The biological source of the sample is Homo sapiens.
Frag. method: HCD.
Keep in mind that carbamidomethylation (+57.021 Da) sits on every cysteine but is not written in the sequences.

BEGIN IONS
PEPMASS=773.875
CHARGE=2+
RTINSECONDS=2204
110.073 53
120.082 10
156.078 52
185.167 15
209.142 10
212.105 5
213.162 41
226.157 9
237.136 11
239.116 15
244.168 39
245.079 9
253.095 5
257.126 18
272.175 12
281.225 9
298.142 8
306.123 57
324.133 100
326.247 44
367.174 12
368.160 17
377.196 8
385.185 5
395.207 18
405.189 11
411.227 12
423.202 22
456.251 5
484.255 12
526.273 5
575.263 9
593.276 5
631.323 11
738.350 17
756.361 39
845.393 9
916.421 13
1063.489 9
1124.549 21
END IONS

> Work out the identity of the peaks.
y1 +H = 156.078, y2 +T = 257.126, y3 +Q = 385.185, y4 +V = 484.255, y5 +F = 631.323, y10 = 1124.549, y13 2+ +DHV = 738.350, b3 +ADH = 324.133, b4 +V = 423.202, b8 = 845.393, b9 +A = 916.421, b10 +F = 1063.489, y2-H2O = 239.116, y3-H2O = 367.174, y3-NH3 = 368.160, b3-H2O = 306.123, b4-H2O = 405.189, b6-H2O = 593.276, a4 = 395.207, int HV-CO = 209.142, int HV = 237.136, int DH = 253.095, Imm-H = 110.073, Imm-F = 120.082

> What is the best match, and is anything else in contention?
ADHVSTYAAFVQTH (confident, 99%)

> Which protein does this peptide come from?
HLA class II histocompatibility antigen, DP alpha 1 chain (HLA-DPA1, P20036), residues 34 to 47.

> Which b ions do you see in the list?
b3, b4, b8, b9 and b10.